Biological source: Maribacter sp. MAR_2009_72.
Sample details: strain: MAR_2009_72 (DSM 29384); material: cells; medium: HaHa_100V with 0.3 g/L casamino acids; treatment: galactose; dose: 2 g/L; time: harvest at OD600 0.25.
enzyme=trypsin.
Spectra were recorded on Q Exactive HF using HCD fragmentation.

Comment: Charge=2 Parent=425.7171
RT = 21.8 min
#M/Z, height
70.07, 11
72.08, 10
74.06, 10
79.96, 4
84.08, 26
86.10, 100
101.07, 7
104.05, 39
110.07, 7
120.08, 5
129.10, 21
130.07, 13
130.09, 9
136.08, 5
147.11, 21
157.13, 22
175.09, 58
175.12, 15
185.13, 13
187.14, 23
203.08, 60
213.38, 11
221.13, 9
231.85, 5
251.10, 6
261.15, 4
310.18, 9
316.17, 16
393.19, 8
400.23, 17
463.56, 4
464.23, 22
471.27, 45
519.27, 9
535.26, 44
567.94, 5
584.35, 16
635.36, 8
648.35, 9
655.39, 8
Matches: {"MAIAAAM(+15.99)R": 0.99}
Modified residues: oxidation on M7; Formula: C34H63N11O10S2; Intensity explained: 67%; Observed mass: 849.420 Da; Order taken from the database: M1-A2, A6-M7
Peak labels:
L/I immonium: 86.10
M immonium: 104.05
internal-AI-CO: 157.13
a2: 175.09
y1: 175.12
internal-AI: 185.13
b2: 203.08
b3: 316.17
y3: 393.19
y4-CH4SO: 400.23
y4: 464.23
y5-CH4SO: 471.27
y5: 535.26
y6-CH4SO: 584.35
y6: 648.35
y7-CH4SO: 655.39